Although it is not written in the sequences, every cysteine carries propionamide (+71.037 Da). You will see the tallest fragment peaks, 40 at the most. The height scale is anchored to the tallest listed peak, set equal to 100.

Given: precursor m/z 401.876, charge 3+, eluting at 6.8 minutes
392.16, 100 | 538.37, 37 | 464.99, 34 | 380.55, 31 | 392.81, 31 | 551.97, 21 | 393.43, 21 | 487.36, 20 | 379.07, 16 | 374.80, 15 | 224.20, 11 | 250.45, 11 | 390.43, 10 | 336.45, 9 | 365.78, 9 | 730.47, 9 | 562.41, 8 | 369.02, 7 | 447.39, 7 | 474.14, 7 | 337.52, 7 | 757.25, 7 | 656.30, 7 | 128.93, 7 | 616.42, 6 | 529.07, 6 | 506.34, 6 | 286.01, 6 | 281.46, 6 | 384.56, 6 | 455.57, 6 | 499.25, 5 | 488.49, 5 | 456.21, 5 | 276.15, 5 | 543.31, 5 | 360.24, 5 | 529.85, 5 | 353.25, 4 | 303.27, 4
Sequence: KM(+15.99)PTPADSGKR
Confidence in the match: 99%
Next best: none
Monoisotopic mass: 1202.6078 Da; Matched intensity: 32%; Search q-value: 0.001; Source protein: Sulfate adenylyltransferase (sat, A0ABQ0EAQ0); Organism: Desulfovibrio falkowii
Matched peaks: 224.20 is y4++, 276.15 is b2, 303.27 is y2, 360.24 is y3, 365.78 is y7++, 379.07 is b7++, 447.39 is y4, 464.99 is y9++, 474.14 is b4, 538.37 is y10++, 562.41 is y5, 616.42 is y6-NH3, 730.47 is y7, 757.25 is b7

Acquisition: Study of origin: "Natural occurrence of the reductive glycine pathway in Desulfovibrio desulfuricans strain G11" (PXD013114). Sample: Desulfovibrio falkowii. The sample: strain: G11 (DSM 7057); material: cells; medium: heterotrophic (acetate/H2/CO2/sulphate); time: late exponential phase. Enzyme: trypsin. Fragmentation: CID; instrument: LTQ Orbitrap. Fragment tolerance: 0.5 m/z.